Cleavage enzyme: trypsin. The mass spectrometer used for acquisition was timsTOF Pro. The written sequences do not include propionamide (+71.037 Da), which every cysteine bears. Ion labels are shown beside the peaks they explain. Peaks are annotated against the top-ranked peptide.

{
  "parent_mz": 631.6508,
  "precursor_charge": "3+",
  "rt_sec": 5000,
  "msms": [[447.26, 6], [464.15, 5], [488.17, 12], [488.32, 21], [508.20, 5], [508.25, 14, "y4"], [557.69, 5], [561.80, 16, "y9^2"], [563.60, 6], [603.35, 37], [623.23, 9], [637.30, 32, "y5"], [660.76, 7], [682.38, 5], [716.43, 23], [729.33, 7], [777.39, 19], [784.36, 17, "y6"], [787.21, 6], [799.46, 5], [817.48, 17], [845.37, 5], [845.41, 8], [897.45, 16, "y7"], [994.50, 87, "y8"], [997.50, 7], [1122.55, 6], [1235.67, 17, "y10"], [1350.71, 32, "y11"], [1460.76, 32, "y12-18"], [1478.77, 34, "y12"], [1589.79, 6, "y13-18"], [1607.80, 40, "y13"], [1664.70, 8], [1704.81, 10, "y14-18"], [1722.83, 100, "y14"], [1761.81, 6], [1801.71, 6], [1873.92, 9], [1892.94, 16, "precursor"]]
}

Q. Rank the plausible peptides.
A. GLDEQDLKPLFEEFGR, 99%

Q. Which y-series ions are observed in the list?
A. y4, y5, y6, y7, y8, y9, y10, y11, y12, y13 and y14.

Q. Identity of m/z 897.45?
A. At m/z 897.45 the ion is y7, which denotes the last 7 residues (LFEEFGR), charge 1+.

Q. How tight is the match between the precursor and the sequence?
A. Error in ppm: -0.5 (calculated m/z 631.6511).

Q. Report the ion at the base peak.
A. The peak at m/z 1722.83 is y14: the last 14 residues (DEQDLKPLFEEFGR), charge 1+.